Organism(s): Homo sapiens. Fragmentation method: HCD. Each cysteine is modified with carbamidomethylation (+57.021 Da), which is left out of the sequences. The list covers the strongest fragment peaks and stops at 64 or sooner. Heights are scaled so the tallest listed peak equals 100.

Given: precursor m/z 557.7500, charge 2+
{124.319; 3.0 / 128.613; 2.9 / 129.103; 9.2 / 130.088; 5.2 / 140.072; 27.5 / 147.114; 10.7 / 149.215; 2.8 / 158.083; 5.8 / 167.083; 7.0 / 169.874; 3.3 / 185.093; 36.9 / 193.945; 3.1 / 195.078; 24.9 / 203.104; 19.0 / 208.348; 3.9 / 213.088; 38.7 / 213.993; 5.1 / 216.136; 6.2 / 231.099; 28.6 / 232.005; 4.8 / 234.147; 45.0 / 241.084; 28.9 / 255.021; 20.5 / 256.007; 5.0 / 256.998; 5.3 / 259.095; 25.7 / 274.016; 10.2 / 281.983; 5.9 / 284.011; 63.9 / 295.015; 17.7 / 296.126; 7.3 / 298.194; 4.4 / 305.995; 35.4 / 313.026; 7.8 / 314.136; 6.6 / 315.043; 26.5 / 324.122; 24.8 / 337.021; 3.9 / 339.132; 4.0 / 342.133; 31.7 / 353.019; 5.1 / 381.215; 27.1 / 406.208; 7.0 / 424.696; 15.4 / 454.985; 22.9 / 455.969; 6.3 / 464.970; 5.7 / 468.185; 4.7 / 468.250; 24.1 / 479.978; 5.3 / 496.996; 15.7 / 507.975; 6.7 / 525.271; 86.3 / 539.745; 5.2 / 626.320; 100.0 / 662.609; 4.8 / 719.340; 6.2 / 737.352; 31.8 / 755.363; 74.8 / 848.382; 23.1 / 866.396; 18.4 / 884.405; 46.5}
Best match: ETQ(deam)ETGSFSK - probable, 90%
Molecular formula: C46H71N11O21
Calculated monoisotopic mass: 1113.4826 Da
Precursor mass error: +2.6 ppm
Intensity explained: 56%
Bonds covered: 8 of 9
Protein: N-acetylglucosamine-1-phosphodiester alpha-N-acetylglucosaminidase (NAGPA, Q9UK23)
Species: Homo sapiens
Fragment ions: 626.320 y6, 525.271 y5, 755.363 y7, 884.405 y8, 234.147 y2, 213.088 b2-H2O, 737.352 y7-H2O, 342.133 b3-H2O, 241.084 internal Q(deam)E-H2O, 231.099 b2, 381.215 y3, 259.095 internal Q(deam)E, 468.250 y4, 203.104 a2, 866.396 y8-H2O, 147.114 y1, 129.103 y1-H2O, 216.136 y2-H2O, 130.088 y1-NH3